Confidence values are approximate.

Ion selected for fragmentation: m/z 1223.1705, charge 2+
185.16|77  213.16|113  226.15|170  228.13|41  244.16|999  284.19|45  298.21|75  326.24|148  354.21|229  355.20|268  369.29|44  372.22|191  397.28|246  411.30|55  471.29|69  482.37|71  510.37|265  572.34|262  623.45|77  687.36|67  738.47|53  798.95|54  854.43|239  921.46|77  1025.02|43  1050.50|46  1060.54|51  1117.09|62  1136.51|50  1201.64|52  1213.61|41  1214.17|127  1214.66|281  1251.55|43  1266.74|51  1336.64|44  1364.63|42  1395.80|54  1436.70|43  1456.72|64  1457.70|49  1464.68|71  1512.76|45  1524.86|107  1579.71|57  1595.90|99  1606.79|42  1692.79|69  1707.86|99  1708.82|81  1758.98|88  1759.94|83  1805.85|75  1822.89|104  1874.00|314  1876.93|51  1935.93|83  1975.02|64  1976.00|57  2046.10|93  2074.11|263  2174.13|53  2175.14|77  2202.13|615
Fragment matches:
ion	m/z
y_2 +PK	244.16
y_3 +Q	372.22
y_4 +V	471.29
y_5 +T	572.34
y_6 +D	687.36
y_8 +AY	921.46
y_9 +E	1050.50
y_12 +TRE	1436.70
y_14 +GL	1606.79
y_15 +T	1707.86
y_15²⁺	854.43
y_16 +D	1822.89
y_17 +I	1935.93
y_18²⁺ +L	1025.02
y_19²⁺ +A	1060.54
y_20²⁺ +L	1117.09
b_2 +VL	213.16
b_3 +L	326.24
b_4 +A	397.28
b_5 +L	510.37
b_6 +I	623.45
b_7 +D	738.47
b_13	1395.80
b_14 +E	1524.86
b_15 +A	1595.90
b_16 +Y	1758.98
b_17 +D	1874.00
b_18 +T	1975.02
b_19 +V	2074.11
b_20 +Q	2202.13
y_2-H2O	226.15
y_3-H2O	354.21
y_3-NH3	355.20
y_16-NH3	1805.85
a_2	185.16
a_4	369.29
a_5	482.37
a_19	2046.10
prec-H2O²⁺	1214.17
prec-NH3²⁺	1214.66
internal VQ	228.13
internal LLA	298.21
internal LLAL	411.30
Interpretation: VLLALIDTGLTREEAYDTVQPK - confident
Modified residues: none; Calculated monoisotopic mass: 2444.3163 Da; Mass error: +4.2 ppm; Intensity explained: 85%; Bonds covered: 16 of 21; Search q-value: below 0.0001; Protein match: Adenylosuccinate lyase (BATR1942_00745, A0ABM5LTJ1); Position in protein: 357-378; Species: Bacillus atrophaeus

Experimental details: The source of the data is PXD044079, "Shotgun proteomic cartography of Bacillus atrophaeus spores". The sample derives from Bacillus atrophaeus ATCC 9372. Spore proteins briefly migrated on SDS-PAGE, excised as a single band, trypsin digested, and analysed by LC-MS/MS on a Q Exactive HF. Conditions of this sample: strain: ATCC 9372; material: spores; extract: SDS-PAGE single band, trypsin digest. The protease used was trypsin. Instrument = Q Exactive HF.